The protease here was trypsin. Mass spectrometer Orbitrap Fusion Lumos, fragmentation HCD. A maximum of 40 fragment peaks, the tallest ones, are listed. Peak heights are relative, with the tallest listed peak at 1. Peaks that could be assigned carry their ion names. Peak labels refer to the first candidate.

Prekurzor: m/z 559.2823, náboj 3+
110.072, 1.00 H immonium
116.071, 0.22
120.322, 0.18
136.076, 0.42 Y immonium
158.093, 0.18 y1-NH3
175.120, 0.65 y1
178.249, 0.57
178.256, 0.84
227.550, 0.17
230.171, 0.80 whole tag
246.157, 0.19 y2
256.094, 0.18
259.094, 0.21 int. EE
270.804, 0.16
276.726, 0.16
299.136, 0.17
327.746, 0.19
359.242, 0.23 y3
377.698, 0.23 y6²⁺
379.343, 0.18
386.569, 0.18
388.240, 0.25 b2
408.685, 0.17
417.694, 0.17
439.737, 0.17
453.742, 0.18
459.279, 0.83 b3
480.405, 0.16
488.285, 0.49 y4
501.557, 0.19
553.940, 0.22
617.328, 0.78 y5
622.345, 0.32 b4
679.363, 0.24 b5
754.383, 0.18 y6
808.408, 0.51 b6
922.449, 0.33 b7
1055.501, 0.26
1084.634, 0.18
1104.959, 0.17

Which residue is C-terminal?
Arginine [R].

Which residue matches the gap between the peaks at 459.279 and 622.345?
The observed gap, 163.066, agrees with the residue mass of tyrosine (Y), 163.063.

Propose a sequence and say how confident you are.
(tmt)-SAAYGENHEEIAR (near certain)

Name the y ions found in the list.
y1, y2, y3, y4, y5 and y6.